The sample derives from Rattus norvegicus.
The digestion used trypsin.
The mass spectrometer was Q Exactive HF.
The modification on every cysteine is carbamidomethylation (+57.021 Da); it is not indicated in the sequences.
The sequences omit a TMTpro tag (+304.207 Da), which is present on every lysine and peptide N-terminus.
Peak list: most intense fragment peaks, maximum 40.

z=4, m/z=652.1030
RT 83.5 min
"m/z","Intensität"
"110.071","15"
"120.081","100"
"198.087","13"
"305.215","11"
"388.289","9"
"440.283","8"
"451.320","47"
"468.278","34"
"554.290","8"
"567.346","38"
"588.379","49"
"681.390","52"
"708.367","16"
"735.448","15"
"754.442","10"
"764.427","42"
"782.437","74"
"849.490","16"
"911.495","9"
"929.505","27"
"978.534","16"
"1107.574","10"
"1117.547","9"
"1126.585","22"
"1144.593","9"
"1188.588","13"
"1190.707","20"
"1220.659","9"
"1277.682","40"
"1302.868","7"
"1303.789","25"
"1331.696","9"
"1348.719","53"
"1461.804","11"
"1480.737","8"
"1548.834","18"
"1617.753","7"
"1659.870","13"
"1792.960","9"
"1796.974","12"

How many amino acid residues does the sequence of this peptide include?
17 residues in total.

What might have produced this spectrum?
YVNTFQSIAGLEENFHK [99%]

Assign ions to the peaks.
110.071 → Imm-H
120.081 → Imm-F
305.215 → whole tag
440.283 → a(1)
451.320 → y(1)
468.278 → b(1)
554.290 → y(6)^2
567.346 → b(2)
588.379 → y(2)
681.390 → b(3)
735.448 → y(3)
754.442 → a(4)
764.427 → b(4)-H2O
782.437 → b(4)
849.490 → y(4)
911.495 → b(5)-H2O
929.505 → b(5)
978.534 → y(5)
1107.574 → y(6)
1126.585 → b(7)-H2O
1144.593 → b(7)
1220.659 → y(7)
1277.682 → y(8)
1331.696 → y(9)-NH3
1348.719 → y(9)
1461.804 → y(10)
1548.834 → y(11)
1659.870 → y(12)-NH3

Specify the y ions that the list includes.
y1, y2, y3, y4, y5, y6, y7, y8, y9, y10 and y11.